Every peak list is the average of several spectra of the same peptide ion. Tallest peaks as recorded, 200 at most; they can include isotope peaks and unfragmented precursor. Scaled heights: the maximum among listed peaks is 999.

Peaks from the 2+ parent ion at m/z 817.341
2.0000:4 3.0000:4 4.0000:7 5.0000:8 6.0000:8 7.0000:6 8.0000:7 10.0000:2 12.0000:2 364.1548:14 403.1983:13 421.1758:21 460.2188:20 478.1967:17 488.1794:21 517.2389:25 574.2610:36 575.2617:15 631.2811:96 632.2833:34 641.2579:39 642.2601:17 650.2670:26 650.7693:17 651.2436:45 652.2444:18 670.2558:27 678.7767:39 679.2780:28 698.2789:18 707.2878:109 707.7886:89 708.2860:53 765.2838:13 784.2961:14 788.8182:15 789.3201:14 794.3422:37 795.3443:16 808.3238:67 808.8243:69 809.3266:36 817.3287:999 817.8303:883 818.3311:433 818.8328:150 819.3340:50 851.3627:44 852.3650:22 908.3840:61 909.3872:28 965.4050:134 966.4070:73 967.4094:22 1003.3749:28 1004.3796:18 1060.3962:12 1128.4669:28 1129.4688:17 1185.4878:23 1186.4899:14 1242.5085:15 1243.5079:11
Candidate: GYGGGGGYGGGYGGGGGGGGR
Reliability: 0.99
Molecular formula: C67H92N24O25
Calculated monoisotopic mass: 1632.6665 Da
Backbone bonds with an ion: 16 of 20
Ion assignments: 817.3287 -> p^2, 817.8303 -> p^2+i, 818.3311 -> p^2+2i, 818.8328 -> p^2+3i, 965.4050 -> y13, 707.2878 -> y19^2, 631.2811 -> y9, 707.7886 -> y19^2+i, 966.4070 -> y13+i, 808.8243 -> p-18^2+i, 808.3238 -> p-18^2, 908.3840 -> y12, 708.2860 -> y19^2+2i, 651.2436 -> b8-18, 851.3627 -> y11, 678.7767 -> y18^2, 794.3422 -> y10, 574.2610 -> y8, 809.3266 -> p-18^2+2i, 632.2833 -> y9+i, 1003.3749 -> b12, 909.3872 -> y12+i, 679.2780 -> y18^2+i, 1128.4669 -> y14, 650.2670 -> y17^2, 517.2389 -> y7, 1185.4878 -> y15, 967.4094 -> y13+2i, 852.3650 -> y11+i, 488.1794 -> b7-18, 460.2188 -> y6, 652.2444 -> b8-18+i, 1004.3796 -> b12+i, 650.7693 -> y17^2+i, 1129.4688 -> y14+i, 795.3443 -> y10+i, 788.8182 -> y20^2, 1242.5085 -> y16, 575.2617 -> y8+i, 789.3201 -> y20^2+i, 1186.4899 -> y15+i, 765.2838 -> b10-18, 403.1983 -> y5, 1060.3962 -> b13, 1243.5079 -> y16+i

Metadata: The sample comes from Zea mays. Fragmentation type: CID.